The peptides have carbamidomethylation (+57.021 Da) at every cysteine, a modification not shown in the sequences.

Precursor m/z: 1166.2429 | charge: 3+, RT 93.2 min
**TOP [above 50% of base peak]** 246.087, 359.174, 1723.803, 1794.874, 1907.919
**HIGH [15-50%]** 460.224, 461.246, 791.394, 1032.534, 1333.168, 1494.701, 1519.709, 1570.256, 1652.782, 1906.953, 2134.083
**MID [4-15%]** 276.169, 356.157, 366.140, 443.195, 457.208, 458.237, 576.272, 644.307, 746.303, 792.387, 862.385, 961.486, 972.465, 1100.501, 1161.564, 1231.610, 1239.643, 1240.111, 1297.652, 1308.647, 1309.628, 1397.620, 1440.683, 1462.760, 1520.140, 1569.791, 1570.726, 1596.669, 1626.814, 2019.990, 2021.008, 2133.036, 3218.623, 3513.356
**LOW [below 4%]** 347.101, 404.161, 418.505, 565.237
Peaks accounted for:
- 276.169: y2 +TR
- 461.246: y4 +GQ
- 576.272: y5 +D
- 791.394: y7 +SK
- 961.486: y9 +GI
- 1032.534: y10 +A
- 1161.564: y11 +E
- 1308.647: y12 +F
- 1494.701: y14 +GE
- 1652.782: y16 +GT
- 1723.803: y17 +A
- 1794.874: y18 +A
- 1907.919: y19 +I
- 2021.008: y20 +I
- 2134.083: y21 +L
- 1239.643: y24++ +CAI
- 1569.791: y31++
- 246.087: b2 +NM
- 359.174: b3 +I
- 460.224: b4 +T
- 443.195: b4-NH3
- 347.101: internal ADC
Assignment: NMITGTSQADCAILIIAAGTGEFEAGISKDGQTR
P(correct): 0.99
Calculated mass: 3495.6974 Da | Intensity explained: 71% | Bond coverage: 19 of 33 | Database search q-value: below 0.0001 | Species: Sordaria macrospora | Residues whose order the peaks leave open: N1-M2, G5-D10, C11-I13, G19-T20, G21-E22, G26-I27, S28-K29, G31-Q32, T33-R34

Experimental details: The origin of the sample is Sordaria macrospora. Sample details: strain: R19027 (wild type); genotype: wild type; genome: PRJNA391581; material: mycelium; time: 7 days; medium: BMM liquid medium; method: trypsin digestion, pH 8. The peptides result from digestion with trypsin.